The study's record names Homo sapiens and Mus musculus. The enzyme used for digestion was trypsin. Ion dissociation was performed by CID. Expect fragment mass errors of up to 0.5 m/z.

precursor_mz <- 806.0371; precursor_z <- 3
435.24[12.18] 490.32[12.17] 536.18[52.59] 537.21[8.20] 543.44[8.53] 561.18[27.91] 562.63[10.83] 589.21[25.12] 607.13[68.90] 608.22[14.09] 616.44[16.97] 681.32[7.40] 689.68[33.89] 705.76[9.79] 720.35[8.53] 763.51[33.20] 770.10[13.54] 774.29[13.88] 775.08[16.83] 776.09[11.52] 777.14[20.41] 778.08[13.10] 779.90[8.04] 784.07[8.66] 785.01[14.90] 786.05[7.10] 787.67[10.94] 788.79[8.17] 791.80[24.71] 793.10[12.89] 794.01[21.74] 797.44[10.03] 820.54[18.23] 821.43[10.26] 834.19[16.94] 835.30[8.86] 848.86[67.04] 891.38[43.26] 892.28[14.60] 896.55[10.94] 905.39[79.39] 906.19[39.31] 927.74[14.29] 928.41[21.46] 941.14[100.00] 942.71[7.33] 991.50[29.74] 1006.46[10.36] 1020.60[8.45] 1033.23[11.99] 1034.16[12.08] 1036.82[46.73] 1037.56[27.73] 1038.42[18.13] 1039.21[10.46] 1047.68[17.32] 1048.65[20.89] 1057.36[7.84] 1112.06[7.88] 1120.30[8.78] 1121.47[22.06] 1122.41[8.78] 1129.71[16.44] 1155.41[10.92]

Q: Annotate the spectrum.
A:
- 435.24: y3
- 536.18: y4
- 607.13: y5
- 720.35: y6
- 777.14: y7
- 834.19: y8
- 891.38: y9
- 1120.30: b8
- 689.68: b10²⁺
- 763.51: b11²⁺
- 791.80: b12²⁺
- 820.54: b13²⁺
- 848.86: b14²⁺
- 941.14: b16²⁺
- 991.50: b17²⁺
- 1121.47: b19²⁺
- 589.21: y5-H2O
- 905.39: b6 or b15²⁺
- 537.21: y4+i
- 608.22: y5+i
- 778.08: y7+i
- 835.30: y8+i
- 892.28: y9+i

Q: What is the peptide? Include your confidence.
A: (+229.16)-GWSESEQSEEFGGGIATMER
How sure: 0.99